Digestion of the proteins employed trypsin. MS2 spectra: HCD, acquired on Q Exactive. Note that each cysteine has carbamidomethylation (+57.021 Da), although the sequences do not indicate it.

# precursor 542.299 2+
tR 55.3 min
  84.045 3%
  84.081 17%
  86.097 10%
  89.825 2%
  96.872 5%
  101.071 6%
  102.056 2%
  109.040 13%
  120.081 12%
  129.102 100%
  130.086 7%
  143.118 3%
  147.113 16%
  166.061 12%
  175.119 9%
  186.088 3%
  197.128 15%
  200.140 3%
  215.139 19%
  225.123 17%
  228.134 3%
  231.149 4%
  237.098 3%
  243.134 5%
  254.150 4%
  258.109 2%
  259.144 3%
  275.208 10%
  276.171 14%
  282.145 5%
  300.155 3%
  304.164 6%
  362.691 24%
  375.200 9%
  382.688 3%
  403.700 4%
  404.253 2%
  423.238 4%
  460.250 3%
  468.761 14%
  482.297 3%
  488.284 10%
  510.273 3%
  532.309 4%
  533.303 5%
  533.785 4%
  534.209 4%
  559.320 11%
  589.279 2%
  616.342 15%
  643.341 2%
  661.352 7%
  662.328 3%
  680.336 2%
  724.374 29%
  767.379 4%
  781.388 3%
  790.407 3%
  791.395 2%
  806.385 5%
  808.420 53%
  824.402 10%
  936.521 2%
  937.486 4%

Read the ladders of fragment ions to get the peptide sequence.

Precursor m/z 542.299 at 2+ works out to 1082.583 Da neutral mass.

y ladder, read from the C-terminal end, beginning with water plus a proton (19.018):
y1 147.113: +128.095 = K
y2 275.208: +128.095 = K
y3 404.253: +129.045 = E
y4 532.309: +128.056 = Q
y5 661.352: +129.043 = E
y6 808.420: +147.068 = F
y7 936.521: +128.101 = K
Whole peptide (MH+) minus the last y ion: 147.07 = F

The b ions, taken from the N-terminus, build up from a proton (1.007):
b2 276.171: +275.164 = tentatively F + K, order unknown
b3 423.238: +147.067 = F
b5 680.336: +257.098 = tentatively A + W, or C(+57.02) + P, or E + Q, order unknown
b7 937.486: +257.150 = tentatively E + K, or R + T, order unknown
Gap from the last b ion to MH+ - H2O: 128.09 = K

We match the spectrum to FKFEQEKK, calculated mass 1082.576 Da.

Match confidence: near certain, 99%
Peak annotations:
147.113	y1 +K
275.208	y2 +K
404.253	y3 +E
532.309	y4 +Q
661.352	y5 +E
808.420	y6 +F
936.521	y7 +K
468.761	y7^2
276.171	b2 +FK
423.238	b3 +F
680.336	b5 +EQ
937.486	b7 +EK
129.102	y1-18
130.086	y1-17
643.341	y5-18
790.407	y6-18
791.395	y6-17
460.250	y7-17^2
259.144	b2-17
662.328	b5-18
533.785	p-17^2
84.045	E-18 immonium
84.081	K-17 immonium
101.071	Q immonium
102.056	E immonium
120.081	F immonium